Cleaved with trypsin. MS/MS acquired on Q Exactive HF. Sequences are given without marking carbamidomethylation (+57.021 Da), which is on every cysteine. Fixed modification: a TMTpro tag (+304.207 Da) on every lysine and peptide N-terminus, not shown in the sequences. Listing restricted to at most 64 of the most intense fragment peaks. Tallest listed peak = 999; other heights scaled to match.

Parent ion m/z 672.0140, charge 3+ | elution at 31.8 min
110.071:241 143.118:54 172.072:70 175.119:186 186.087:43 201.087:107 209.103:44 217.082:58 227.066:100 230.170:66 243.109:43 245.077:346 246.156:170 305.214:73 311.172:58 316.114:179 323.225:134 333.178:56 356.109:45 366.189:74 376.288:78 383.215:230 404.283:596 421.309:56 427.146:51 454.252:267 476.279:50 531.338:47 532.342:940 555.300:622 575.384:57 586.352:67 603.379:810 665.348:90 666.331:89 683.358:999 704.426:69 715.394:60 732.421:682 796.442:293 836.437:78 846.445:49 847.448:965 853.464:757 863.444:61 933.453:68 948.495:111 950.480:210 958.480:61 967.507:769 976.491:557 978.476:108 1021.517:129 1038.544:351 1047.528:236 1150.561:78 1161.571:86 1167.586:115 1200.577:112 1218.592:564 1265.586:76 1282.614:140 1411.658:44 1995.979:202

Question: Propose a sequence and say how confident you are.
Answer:
1. VQAEDEANGLQTAHAR	very high

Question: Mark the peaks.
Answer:
- y1, 175.119
- y2, 246.156
- y3, 383.215
- y4, 454.252
- y5, 555.300
- y6, 683.358
- y7, 796.442
- y8, 853.464
- y9, 967.507
- y10, 1038.544
- y11, 1167.586
- y12, 1282.614
- y13, 1411.658
- b1, 404.283
- b2, 532.342
- b3, 603.379
- b4, 732.421
- b5, 847.448
- b6, 976.491
- b7, 1047.528
- b8, 1161.571
- b9, 1218.592
- y3-17, 366.189
- y6-18, 665.348
- y6-18^2+, 333.178
- y8-17, 836.437
- y9-17, 950.480
- y10-17, 1021.517
- y11-17, 1150.561
- y12-17, 1265.586
- b3-17, 586.352
- b4-17, 715.394
- b6-18, 958.480
- b9-18, 1200.577
- a1, 376.288
- a3, 575.384
- a4, 704.426
- a6, 948.495
- int NG, 172.072
- int AN, 186.087
- int AE, 201.087
- int AH, 209.103
- int ED-28, 217.082
- int ED-18, 227.066
- int ANG, 243.109
- int ED, 245.077
- int AED, 316.114
- imm. H, 110.071
- tag ion, 305.214

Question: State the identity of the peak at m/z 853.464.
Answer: m/z 853.464: y8, the last 8 residues (GLQTAHAR), charge 1+.

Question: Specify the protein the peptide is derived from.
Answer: CAP-Gly domain-containing linker protein 1 (Clip1, Q9JK25), residues 128 to 143; it is shared, with other genes numbering 1.

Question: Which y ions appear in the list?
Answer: y1, y2, y3, y4, y5, y6, y7, y8, y9, y10, y11, y12 and y13.